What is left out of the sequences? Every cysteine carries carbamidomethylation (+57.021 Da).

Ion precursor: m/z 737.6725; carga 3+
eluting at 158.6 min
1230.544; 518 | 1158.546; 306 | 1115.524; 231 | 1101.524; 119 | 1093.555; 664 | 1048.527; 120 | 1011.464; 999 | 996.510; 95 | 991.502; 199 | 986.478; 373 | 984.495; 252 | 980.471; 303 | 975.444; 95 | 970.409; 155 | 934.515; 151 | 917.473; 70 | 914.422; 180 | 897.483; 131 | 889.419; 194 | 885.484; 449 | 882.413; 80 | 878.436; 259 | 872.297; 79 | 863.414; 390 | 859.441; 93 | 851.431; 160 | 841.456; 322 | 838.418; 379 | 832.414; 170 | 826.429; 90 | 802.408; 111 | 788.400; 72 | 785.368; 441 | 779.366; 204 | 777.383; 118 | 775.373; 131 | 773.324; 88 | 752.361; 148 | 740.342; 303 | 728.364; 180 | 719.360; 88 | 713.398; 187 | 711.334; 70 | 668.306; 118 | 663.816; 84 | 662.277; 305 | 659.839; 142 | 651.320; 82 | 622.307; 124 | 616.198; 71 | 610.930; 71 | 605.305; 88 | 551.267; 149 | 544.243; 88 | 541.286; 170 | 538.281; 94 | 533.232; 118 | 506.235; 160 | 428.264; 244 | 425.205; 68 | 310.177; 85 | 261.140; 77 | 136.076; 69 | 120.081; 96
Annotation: 551.267 = y5 | 622.307 = y6 | 785.368 = y7 | 1011.464 = y9 | 506.235 = y9²⁺ | 773.324 = b7-H2O | 120.081 = imm(F) | 136.076 = imm(Y)
Candidate: FICPEGSYVFPEYATSTDK [probable]
Chemical formula: C101H143N21O33S | Precursor mass error: +3.6 ppm | Cleavages seen: 4 of 18 | From protein: SAG-related sequence SRS44 (BN1205_081610, B9QEX1) | Taxon: Toxoplasma gondii | Residues the ladder does not order: F1-F10, P11-E12, T15-K19

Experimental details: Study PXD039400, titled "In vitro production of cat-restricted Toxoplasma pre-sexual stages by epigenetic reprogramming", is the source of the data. Species listed for the study: Homo sapiens and Toxoplasma gondii RH. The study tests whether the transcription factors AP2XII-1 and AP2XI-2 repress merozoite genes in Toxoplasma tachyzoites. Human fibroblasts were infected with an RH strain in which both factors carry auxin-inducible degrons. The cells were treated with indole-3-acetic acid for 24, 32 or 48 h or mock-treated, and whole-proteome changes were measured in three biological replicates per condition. Sample details: strain: RH AP2XII-1 mAID / AP2XI-2 mAID; material: infected human foreskin fibroblast cells; genotype: AP2XII-1 and AP2XI-2 conditional double knockdown (auxin-inducible degron); treatment: indole-3-acetic acid (AP2 depletion); time: 48 h; medium: DMEM with 10% fetal bovine serum. Proteins were cut into peptides with trypsin. Instrument used: Q Exactive HF.